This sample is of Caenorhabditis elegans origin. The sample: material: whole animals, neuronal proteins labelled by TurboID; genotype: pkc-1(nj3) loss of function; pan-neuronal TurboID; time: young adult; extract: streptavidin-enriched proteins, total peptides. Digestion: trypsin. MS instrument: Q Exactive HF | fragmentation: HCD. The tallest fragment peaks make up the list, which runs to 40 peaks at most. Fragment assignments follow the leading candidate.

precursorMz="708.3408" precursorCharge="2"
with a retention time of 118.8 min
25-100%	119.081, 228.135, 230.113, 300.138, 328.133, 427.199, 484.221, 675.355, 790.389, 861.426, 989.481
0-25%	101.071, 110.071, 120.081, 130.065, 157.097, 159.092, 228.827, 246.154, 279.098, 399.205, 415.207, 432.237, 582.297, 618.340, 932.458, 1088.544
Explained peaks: 246.154 [y2 +AR], 432.237 [y3 +W], 618.340 [y5 +SV], 675.355 [y6 +G], 790.389 [y7 +D], 861.426 [y8 +A], 932.458 [y9 +A], 989.481 [y10 +G], 1088.544 [y11 +V], 328.133 [b3 +C[Pyro-carbamidomethyl]AI], 427.199 [b4 +V], 484.221 [b5 +G], 415.207 [y3-NH3], 300.138 [a3], 399.205 [a4], 157.097 [internal VG], 228.135 [internal VGA], 159.092 [imm. W]
Sequence: C[Pyro-carbamidomethyl]AIVGAADGSVWAR, probability 70%